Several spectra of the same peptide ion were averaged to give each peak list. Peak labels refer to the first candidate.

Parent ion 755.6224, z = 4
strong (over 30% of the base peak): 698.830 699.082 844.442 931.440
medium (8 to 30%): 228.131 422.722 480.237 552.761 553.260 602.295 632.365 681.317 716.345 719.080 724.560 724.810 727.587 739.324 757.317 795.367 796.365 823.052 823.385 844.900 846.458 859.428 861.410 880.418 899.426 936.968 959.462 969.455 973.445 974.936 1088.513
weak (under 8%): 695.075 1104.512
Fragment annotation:
632.365 → y5
844.442 → y7
422.722 → y7^2
959.462 → y8
480.237 → y8^2
1088.513 → y9
681.317 → y11^2
795.367 → y13^2
844.900 → y14^2
880.418 → y15^2
936.968 → y16^2
823.052 → y21^3
931.440 → y24^3
698.830 → y24^4
969.455 → y25^3
228.131 → b2
699.082 → y24^4+i
823.385 → y21^3+i
Rank 1: INPDIAEEHQLAVIDC(+57.02)LEDPDDTLKR
Match probability: 0.90
Mods: carbamidomethylation on C16; Chemical formula: C128H207N35O47S; Theoretical neutral mass: 3018.4604 Da; Intensity explained: 66%; Order not shown by the fragments: P3-I5, A6-Q10, I14-D15, C16-L17, P20-D21, D22-R26

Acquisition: Sample species: Zea mays. Fragmented using CID.